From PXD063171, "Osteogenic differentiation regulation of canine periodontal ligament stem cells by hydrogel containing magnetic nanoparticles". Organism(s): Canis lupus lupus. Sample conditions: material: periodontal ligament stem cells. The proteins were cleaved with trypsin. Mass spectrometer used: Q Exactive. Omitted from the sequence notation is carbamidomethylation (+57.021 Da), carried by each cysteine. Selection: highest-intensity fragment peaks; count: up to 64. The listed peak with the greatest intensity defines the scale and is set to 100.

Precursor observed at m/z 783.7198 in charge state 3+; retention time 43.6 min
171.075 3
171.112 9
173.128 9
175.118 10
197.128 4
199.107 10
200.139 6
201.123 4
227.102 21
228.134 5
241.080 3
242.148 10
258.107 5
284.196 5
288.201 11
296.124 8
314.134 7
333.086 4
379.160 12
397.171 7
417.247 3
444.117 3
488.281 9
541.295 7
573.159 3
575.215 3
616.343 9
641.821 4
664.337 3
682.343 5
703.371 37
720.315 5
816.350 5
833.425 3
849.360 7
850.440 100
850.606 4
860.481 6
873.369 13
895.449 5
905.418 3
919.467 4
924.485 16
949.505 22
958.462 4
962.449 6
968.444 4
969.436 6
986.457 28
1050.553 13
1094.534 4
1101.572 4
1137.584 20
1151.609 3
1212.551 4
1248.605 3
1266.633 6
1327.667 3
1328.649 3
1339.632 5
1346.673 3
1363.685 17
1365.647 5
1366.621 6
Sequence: AVLQEN[Deamidated]GCLPESTVFSQAELR
Certainty: 0.95
Could also be: n/a
PTMs: deamidation on N6
Chemical formula: C100H161N27O36S
Error: +2.4 ppm
Matched intensity: 72%
Protein match: Leucine-rich PPR motif-containing protein, mitochondrial (LRPPRC, A0A8C0NJH3)
Location: 506-526
Organism: Canis lupus
Residues whose order the peaks leave open: A1-V2, N6-C8
Annotation:
mz,ion
175.118,y1
288.201,y2
417.247,y3
488.281,y4
616.343,y5
703.371,y6
850.440,y7
949.505,y8
1050.553,y9
1137.584,y10
1266.633,y11
1363.685,y12
682.343,y12^2+
969.436,y17^2+
171.112,b2
284.196,b3
541.295,b5
873.369,b8
986.457,b9
1212.551,b11
968.444,b9-H2O
958.462,a9
173.128,int(TV-CO)
199.107,int(PE-CO)
201.123,int(TV)
227.102,int(PE)
242.148,int(LQ)
258.107,int(QE)
296.124,int(PES-H2O)
314.134,int(PES)
333.086,int(N[Deamidated]GC)